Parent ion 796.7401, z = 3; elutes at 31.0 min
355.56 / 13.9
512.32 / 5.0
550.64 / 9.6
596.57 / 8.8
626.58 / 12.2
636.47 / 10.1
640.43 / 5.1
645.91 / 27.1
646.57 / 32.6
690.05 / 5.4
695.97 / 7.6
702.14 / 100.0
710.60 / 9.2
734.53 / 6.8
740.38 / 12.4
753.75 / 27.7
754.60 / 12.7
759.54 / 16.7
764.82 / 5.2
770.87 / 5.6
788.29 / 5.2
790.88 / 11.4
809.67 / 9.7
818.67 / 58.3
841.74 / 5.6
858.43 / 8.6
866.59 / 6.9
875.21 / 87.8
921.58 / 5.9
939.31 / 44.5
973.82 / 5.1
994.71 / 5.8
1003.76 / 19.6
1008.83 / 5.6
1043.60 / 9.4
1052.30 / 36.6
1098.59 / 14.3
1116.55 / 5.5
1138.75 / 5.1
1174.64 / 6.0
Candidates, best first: no peptide assigned

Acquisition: Conditions of this sample: run type: fraction series; organism: Candidatus Nanohaloarchaeum antarcticus with Halorubrum lacusprofundi (enrichment co-culture); material: cells (whole cell protein extract); extract: SDS-PAGE gel slice, in-gel trypsin digest; fraction: gel slice 95-175 kDa. The protease here was trypsin. Instrument used: Orbitrap Fusion Lumos. Fragment masses are of low resolution, good to about 0.5 m/z.